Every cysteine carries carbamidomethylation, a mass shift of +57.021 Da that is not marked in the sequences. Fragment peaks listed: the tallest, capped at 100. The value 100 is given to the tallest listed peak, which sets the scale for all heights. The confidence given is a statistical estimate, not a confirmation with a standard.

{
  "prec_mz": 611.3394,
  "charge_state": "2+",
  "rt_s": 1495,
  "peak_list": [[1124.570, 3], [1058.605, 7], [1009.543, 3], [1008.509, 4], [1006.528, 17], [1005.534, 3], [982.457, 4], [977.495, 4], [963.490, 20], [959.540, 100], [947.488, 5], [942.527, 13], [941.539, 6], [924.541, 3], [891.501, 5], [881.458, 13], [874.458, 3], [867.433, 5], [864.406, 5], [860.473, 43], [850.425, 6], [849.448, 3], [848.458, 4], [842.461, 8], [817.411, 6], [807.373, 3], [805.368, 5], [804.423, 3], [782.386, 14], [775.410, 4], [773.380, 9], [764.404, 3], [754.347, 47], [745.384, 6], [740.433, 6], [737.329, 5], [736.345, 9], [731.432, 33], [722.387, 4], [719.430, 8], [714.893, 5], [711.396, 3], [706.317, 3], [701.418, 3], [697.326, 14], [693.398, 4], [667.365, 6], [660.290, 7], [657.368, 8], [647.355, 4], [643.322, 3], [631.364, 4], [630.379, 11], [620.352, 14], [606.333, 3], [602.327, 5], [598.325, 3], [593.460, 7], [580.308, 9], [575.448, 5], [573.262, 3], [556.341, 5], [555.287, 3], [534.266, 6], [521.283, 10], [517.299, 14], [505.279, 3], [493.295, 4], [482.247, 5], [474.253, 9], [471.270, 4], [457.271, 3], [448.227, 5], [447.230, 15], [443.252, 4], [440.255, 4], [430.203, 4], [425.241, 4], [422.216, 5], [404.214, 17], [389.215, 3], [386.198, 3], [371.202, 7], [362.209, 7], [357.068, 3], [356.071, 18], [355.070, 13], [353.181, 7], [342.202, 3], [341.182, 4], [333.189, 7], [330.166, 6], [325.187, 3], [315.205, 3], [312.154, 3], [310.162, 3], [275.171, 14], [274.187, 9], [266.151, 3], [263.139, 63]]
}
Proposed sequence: YVVETLIEAGK
Conf.: 99%
Not ruled out: n/a
Elemental formula: C56H92N12O18
Theoretical neutral mass: 1220.6653 Da
Explained intensity: 41%
Bonds covered: 8 of 10
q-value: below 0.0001
From protein: Biosynthetic arginine decarboxylase (speA, Q1D8R4)
Taxon: Myxococcus xanthus
Annotated peaks: 275.17 -> y3 | 404.21 -> y4 | 517.30 -> y5 | 630.38 -> y6 | 731.43 -> y7 | 860.47 -> y8 | 959.54 -> y9 | 1058.61 -> y10 | 263.14 -> b2 | 362.21 -> b3 | 386.20 -> y4-H2O | 842.46 -> y8-H2O | 941.54 -> y9-H2O | 942.53 -> y9-NH3 | 471.27 -> y9-H2O^2+ | 602.33 -> precursor-H2O^2+ | 312.15 -> int VET-H2O | 330.17 -> int VET | 443.25 -> int VETL
Probable co-eluting peptide: LNGHVVVEDLGSYNGTR/3 at m/z 610.64, with 333.19 -> y3 | 422.22 -> b4 | 447.23 -> y4 | 521.28 -> b5 | 620.35 -> b6 | 697.33 -> y6 | 754.35 -> y7 | 848.46 -> b8 | 867.43 -> y8 | 963.49 -> b9 | 982.46 -> y9

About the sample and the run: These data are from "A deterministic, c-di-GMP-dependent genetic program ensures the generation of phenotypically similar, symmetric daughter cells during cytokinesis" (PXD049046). The sample originates from Myxococcus xanthus. Recorded for this sample: material: cells; treatment: biotin 100 µM and cephalexin 35 µg/ml; time: 4 h; medium: 1% CTT liquid medium; extract: streptavidin enrichment of biotinylated proteins, on-bead tryptic digest. Proteolysis: trypsin. Instrument and fragmentation method: Orbitrap Exploris 480, HCD.